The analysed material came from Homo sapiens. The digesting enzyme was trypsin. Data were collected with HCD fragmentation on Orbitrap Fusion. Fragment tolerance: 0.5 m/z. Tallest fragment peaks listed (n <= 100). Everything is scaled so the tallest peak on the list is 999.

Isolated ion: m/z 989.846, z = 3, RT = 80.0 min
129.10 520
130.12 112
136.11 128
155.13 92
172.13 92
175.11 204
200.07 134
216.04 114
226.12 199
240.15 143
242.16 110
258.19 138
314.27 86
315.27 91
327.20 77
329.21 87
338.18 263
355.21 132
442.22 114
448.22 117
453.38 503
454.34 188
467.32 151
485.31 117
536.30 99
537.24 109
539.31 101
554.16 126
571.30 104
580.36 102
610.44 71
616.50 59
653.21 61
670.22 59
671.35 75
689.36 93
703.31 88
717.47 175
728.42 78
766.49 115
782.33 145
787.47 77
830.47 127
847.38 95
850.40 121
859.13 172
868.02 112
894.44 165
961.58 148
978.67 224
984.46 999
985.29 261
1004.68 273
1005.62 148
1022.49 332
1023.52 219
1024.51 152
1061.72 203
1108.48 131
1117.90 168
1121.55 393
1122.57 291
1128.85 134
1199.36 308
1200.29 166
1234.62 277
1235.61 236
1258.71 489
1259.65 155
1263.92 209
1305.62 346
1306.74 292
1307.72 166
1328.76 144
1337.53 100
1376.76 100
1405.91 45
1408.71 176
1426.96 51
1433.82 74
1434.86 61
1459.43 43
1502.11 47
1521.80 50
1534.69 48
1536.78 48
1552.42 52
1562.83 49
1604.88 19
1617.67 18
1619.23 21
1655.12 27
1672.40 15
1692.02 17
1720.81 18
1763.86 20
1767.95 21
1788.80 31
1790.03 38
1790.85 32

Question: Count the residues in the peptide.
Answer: Residues: 25.

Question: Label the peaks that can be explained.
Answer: y1 +R 175.11 | y2 +Y 338.18 | y3 +E 467.32 | y4 +L 580.36 | y5 +W 766.49 | y6 +Q 894.44 | y7 +Q 1022.49 | y8 +V 1121.55 | y9 +I 1234.62 | y10 +A 1305.62 | y10 2+ 653.21 | y11 +K 1433.82 | y11 2+ 717.47 | y12 +E 1562.83 | y12 2+ 782.33 | y17 2+ 1004.68 | y17 3+ 670.22 | y19 2+ +LL 1117.90 | y20 2+ +Y 1199.36 | y21 2+ +E 1263.92 | b2 +QA 200.07 | b3 +N 314.27 | b4 +K 442.22 | b5 +E 571.30 | b7 +YL 847.38 | b13 2+ 703.31 | b14 +E 1534.69 | b5-NH3 554.16 | b7-NH3 830.47 | b12-H2O 1258.71 | a2 172.13 | Imm-Y 136.11 | y7 M+1 1023.52 | y8 M+1 1122.57 | y9 M+1 1235.61 | b12-H2O M+1 1259.65 | y10 M+1 1306.74 | y11 M+1 1434.86

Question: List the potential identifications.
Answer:
1) QANKEYLLGSTAEEKAIVQQWLEYR, secure

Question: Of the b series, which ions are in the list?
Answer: b2, b3, b4, b5, b7, b13 and b14.

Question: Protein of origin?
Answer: Eukaryotic translation elongation factor 1 epsilon-1 (EEF1E1, O43324), residues 54 to 78.